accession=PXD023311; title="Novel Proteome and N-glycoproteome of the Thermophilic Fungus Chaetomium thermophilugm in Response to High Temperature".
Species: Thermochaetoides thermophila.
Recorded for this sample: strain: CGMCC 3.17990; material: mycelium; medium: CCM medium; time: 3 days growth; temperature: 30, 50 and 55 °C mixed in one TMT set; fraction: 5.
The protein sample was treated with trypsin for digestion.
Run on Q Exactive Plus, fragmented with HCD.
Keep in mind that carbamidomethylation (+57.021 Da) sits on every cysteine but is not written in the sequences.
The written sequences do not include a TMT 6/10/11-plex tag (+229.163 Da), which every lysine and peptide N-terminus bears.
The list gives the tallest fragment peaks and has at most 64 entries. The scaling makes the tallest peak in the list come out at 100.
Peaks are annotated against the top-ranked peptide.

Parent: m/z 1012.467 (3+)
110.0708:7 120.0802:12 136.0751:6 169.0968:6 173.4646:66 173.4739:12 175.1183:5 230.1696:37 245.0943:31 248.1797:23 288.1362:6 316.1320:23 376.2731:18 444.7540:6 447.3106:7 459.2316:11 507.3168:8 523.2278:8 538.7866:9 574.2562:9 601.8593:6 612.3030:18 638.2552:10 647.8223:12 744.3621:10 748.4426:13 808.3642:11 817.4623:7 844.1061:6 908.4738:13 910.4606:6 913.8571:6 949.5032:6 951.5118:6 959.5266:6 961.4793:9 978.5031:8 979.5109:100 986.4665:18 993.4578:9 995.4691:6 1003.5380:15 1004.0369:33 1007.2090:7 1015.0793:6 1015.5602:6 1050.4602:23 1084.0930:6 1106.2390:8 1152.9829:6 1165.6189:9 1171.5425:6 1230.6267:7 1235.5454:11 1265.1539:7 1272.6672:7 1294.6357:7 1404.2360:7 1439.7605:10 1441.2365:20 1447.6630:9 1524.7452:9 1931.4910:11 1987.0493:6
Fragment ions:
b6: 979.5109
whole tag: 230.1696
int(APM[Oxidation]): 316.1320
y10: 1050.4602
y10-CH4SO: 986.4665
b4: 748.4426
b5: 908.4738
imm. F: 120.0802
y4-CH4SO: 459.2316
y12: 1235.5454
y7: 808.3642
y5: 638.2552
y7-CH4SO: 744.3621
b11: 1524.7452
y14-CH4SO: 1447.6630
y5-CH4SO: 574.2562
y4: 523.2278
b9: 1294.6357
imm. Y: 136.0751
y12-CH4SO: 1171.5425
a6: 951.5118
y1: 175.1183
Peptide: ILYECAPM[Oxidation]AMVFENAGGQAVDSNM[Oxidation]R
Conf.: 0.99
Alternative assignments: n/a
Modifications: oxidation on M8 and oxidation on M24 | Molecular formula: C125[13C]4H204N33[15N]O42S4 | Bonds covered: 11 of 24 | Protein match: Fructose-1,6-bisphosphatase (CTHT_0042460, G0SAJ0) | Species: Chaetomium thermophilum | Neutral mass: 3034.379 Da